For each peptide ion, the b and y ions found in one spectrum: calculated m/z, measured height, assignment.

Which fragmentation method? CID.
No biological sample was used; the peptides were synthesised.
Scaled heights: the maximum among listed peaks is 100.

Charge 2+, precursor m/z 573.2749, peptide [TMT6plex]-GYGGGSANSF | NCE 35
166.086 7 y1
253.118 53 y2
367.161 27 y3
438.198 13 y4
450.255 20 b2
507.276 13 b3
525.230 13 y5
621.319 20 b5
696.295 13 y8
708.351 47 b6
779.389 87 b7
893.431 100 b8
980.464 40 b9

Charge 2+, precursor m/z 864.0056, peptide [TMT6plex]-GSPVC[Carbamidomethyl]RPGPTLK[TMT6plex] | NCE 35
287.192 4 b1
374.224 15 b2
376.276 19 y1
443.742 1 b6++
471.276 1 b3
489.360 8 y2
499.321 1 y7++
569.305 2 b9++
570.345 10 b4
579.337 2 y8++
590.407 1 y3
619.829 7 b10++
628.871 1 y9++
676.371 10 b11++
677.397 20 y10++
687.460 10 y4
720.913 14 y11++
730.376 8 b5
744.482 4 y5
841.534 100 y6
886.477 25 b6
997.636 6 y7
1040.551 5 b8
1137.604 1 b9
1157.666 7 y8
1238.651 5 b10
1256.735 2 y9
1351.735 13 b11
1353.787 29 y10
1440.819 5 y11

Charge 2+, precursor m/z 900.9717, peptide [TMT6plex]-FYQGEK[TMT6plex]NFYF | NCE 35
377.239 12 b1
540.302 11 b2
606.345 11 b6++
663.366 29 b7++
668.361 13 b3
725.382 3 b4
736.901 61 b8++
818.432 100 b9++
854.425 18 b5
947.519 18 y5
1076.561 2 y6
1133.583 20 y7
1211.682 2 b6
1261.641 9 y8
1325.725 2 b7
1424.705 17 y9

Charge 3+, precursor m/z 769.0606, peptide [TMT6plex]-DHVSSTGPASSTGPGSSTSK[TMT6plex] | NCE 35
345.197 4 b1
376.276 8 y1
446.750 29 y7++
457.232 8 b7++
463.308 17 y2
475.261 8 y8++
482.256 4 b2
505.759 4 b8++
525.785 8 y9++
541.277 46 b9++
564.355 29 y3
569.301 8 y10++
581.324 17 b3
584.793 25 b10++
612.817 25 y11++
628.309 12 b11++
648.336 8 y12++
651.387 46 y4
668.357 21 b4
678.833 21 b12++
696.862 12 y13++
707.344 54 b13++
725.373 46 y14++
738.419 100 y5
755.389 12 b5
755.870 12 b14++
775.897 4 y15++
784.381 33 b15++
795.441 8 y6
819.413 29 y16++
827.897 17 b16++
856.436 12 b6
862.929 21 y17++
871.413 17 b17++
892.494 54 y7
912.463 29 y18++
913.458 21 b7
921.937 17 b18++
949.515 42 y8
965.453 8 b19++
1010.510 29 b8
1050.563 12 y9
1081.548 8 b9
1137.595 8 y10
1168.580 4 b10
1224.627 4 y11
1255.612 4 b11
1413.681 8 b13

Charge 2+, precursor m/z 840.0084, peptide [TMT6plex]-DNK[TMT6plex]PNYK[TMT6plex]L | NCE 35
345.197 7 b1
459.240 3 b2
489.360 4 y2
595.832 1 b6++
610.892 12 y6++
652.423 42 y3
667.913 100 y7++
766.466 4 y4
774.461 47 b7++
816.498 24 b3
863.519 35 y5
1027.594 4 b5
1190.657 4 b6
1220.777 3 y6
1334.820 9 y7

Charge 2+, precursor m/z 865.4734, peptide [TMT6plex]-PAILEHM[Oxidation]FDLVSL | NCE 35
445.768 3 b6++
511.344 3 b3
519.286 7 b7++
546.313 1 y5
592.820 5 b8++
624.428 4 b4
650.334 44 b9++
666.847 4 y11++
693.382 14 y6
702.366 2 y12++
706.876 100 b10++
753.471 12 b5
756.410 91 b11++
799.926 16 b12++
840.417 3 y7
890.530 6 b6
977.476 4 y8
1037.565 4 b7
1106.519 2 y9
1184.634 3 b8
1219.603 4 y10
1299.661 2 b9
1332.687 1 y11
1412.745 1 b10